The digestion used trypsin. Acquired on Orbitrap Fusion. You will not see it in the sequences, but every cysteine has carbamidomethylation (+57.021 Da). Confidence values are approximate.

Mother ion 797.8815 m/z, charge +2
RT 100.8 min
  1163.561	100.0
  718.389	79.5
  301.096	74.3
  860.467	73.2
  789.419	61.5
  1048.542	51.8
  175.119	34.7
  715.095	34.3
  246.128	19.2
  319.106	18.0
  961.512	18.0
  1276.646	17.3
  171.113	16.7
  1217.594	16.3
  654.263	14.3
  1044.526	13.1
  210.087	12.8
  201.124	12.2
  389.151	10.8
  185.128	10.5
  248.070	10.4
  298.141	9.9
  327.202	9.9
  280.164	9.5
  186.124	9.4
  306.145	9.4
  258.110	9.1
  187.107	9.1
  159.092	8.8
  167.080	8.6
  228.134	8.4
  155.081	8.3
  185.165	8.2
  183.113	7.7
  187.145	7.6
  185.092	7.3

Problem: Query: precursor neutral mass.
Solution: Result 1593.748 Da; calc: (m/z − 1.00728) × 2.

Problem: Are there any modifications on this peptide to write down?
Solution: No, none.

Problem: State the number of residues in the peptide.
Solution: 15 residues.

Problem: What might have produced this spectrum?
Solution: ASCIDSTAAPEAVFR - 99%

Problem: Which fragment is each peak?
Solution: 175.12: y1+, 718.39: y6+, 789.42: y7+, 860.47: y8+, 961.51: y9+, 1048.54: y10+, 1163.56: y11+, 1276.65: y12+, 319.11: b3+, 301.10: b3-H2O+, 171.11: int(AV), 248.07: int(SC), 298.14: int(APE), 389.15: int(CID)

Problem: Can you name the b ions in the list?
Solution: b3.